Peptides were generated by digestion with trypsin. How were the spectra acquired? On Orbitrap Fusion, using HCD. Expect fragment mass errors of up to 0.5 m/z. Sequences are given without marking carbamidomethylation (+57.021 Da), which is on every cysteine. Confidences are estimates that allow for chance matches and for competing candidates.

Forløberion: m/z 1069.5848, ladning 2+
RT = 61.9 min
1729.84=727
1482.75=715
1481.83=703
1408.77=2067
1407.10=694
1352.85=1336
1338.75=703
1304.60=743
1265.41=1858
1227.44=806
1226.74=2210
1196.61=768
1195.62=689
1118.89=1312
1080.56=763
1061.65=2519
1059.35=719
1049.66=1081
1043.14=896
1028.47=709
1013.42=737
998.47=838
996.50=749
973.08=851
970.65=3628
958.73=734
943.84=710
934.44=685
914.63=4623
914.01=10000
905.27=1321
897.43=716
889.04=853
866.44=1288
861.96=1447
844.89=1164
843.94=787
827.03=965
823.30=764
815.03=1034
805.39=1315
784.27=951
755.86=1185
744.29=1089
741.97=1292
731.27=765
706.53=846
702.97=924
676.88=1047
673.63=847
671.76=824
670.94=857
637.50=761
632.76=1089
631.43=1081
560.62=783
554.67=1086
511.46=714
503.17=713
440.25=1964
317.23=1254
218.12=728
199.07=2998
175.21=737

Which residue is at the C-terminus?
That is lysine (K).

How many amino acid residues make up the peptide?
A total of 22 residues.

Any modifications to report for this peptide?
None to report.

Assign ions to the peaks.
{"b2": 199.07, "y2": 218.12, "y3": 317.23, "y7": 631.43, "y15(2+)": 676.88, "y17(2+)": 815.03, "b18(2+)": 861.96, "y19-H2O(2+)": 905.27, "y19(2+)": 914.01, "y10": 943.84, "y20(2+)": 970.65, "y11": 1080.56, "b12": 1195.62, "y15": 1352.85, "b14": 1408.77, "y16": 1481.83, "y16 M+1": 1482.75, "y18": 1729.84}

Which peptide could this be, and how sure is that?
VVLPTFEGGGTHVNVSGAVVAK (confidence 99%)

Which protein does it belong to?
Iron ABC transporter substrate-binding protein (BK022_05470, A0A1S1PBS0), residues 243 to 264 (other genes whose proteins hold it: 1).

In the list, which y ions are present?
y2, y3, y7, y10, y11, y15, y16, y17, y18, y19 and y20.

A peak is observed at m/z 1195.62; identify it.
For m/z 1195.62, the assignment is b12: the first 12 residues (VVLPTFEGGGTH), charge 1+.